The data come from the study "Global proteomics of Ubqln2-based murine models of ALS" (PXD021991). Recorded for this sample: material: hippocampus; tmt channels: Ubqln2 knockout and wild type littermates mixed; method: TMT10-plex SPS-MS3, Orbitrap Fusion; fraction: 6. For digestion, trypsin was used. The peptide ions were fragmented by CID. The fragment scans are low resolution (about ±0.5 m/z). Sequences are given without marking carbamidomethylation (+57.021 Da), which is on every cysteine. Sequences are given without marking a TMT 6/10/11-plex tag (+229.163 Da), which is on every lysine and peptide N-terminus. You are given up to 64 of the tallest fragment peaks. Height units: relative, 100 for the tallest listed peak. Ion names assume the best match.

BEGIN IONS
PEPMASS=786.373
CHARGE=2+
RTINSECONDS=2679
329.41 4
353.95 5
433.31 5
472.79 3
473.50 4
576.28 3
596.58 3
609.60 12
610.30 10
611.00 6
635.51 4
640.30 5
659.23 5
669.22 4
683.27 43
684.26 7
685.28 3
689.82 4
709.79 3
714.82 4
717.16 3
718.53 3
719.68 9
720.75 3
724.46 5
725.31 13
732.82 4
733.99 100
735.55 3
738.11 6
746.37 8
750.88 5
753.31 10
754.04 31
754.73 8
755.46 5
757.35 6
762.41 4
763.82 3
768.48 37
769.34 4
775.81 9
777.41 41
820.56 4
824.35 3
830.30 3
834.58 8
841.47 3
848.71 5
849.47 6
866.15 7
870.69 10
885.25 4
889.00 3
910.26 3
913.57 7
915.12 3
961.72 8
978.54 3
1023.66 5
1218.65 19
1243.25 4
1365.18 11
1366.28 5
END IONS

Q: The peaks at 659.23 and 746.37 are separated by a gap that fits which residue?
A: The distance between the peaks is 87.14, which fits the residue mass of serine (S), 87.03.

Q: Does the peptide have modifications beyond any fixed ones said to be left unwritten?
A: No.

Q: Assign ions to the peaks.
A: b1 (329.41), b3 (473.50), b5 (659.23), b6 (746.37), b8 (961.72), b10 (1218.65), prec-18^2 (777.41)

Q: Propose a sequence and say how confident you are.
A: VGSDASSQQEFTS - 99%